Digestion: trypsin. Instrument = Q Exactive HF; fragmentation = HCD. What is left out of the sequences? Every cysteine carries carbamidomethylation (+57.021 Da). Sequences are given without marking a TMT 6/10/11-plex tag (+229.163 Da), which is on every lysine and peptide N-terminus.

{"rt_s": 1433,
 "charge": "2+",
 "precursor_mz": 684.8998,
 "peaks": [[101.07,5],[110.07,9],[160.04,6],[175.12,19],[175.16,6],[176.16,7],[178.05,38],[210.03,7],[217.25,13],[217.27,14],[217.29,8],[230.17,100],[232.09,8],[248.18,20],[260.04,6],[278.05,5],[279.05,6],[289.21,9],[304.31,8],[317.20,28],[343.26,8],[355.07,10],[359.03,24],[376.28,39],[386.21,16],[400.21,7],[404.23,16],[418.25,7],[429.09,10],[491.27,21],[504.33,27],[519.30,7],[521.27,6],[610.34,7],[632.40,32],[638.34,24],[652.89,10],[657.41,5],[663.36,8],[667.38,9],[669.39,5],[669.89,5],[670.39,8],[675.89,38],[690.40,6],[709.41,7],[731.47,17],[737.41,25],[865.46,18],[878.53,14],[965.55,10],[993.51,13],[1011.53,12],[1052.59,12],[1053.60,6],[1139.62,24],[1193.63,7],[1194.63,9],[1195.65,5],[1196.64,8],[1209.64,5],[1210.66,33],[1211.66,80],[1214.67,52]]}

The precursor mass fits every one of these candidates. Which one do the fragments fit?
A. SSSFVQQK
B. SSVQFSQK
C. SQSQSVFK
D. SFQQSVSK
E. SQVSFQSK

A
Series b and y, matched ions: 14 for A, 8 for B, 4 for C, 4 for D and 4 for E.

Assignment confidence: 0.99
Fragment annotation: [(376.28, "y1"), (504.33, "y2"), (632.40, "y3"), (731.47, "y4"), (878.53, "y5"), (965.55, "y6"), (1052.59, "y7"), (317.20, "b1"), (404.23, "b2"), (491.27, "b3"), (638.34, "b4"), (737.41, "b5"), (865.46, "b6"), (993.51, "b7"), (289.21, "a1"), (610.34, "a4"), (709.41, "a5"), (675.89, "precursor-H2O++"), (101.07, "immonium Q"), (230.17, "whole tag")]